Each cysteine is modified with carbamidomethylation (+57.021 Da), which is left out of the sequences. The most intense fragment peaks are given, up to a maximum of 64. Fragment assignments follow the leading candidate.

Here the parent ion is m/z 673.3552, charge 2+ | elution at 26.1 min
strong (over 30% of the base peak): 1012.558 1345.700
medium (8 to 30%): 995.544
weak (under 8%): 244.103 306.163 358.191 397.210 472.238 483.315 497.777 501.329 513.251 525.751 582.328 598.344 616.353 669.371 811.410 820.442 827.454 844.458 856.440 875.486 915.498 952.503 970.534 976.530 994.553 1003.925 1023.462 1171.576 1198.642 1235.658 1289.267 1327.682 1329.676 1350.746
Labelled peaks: 501.329 y(4) | 616.353 y(5) +D | 844.458 y(7) +ID | 915.498 y(8) +A | 1012.558 y(9) +P | 1198.642 y(10) +W | 1171.576 b(10) | 483.315 y(4)-H2O | 598.344 y(5)-H2O | 994.553 y(9)-H2O | 995.544 y(9)-NH3 | 497.777 y(9)-H2O^2+ | 306.163 a(2) | 1345.700 precursor | 397.210 int(PAID)
Putative IDs:
1) FWPAIDDGLRR [near certain, 99%]
Chemical formula: C62H92N18O16
Theoretical neutral mass: 1344.6939 Da
Share of listed intensity explained: 82%
Backbone bonds with an ion: 7 of 10
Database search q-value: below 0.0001
Organism: Homo sapiens
Order taken from the database: I5-D6, G8-R10

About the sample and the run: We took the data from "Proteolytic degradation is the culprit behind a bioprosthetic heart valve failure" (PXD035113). The sample was taken from Homo sapiens. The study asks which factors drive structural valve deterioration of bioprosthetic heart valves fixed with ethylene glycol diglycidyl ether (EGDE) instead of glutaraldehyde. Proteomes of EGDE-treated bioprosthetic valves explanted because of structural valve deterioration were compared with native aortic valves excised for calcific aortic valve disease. Proteins were subjected to digestion with trypsin. The instrument was maXis.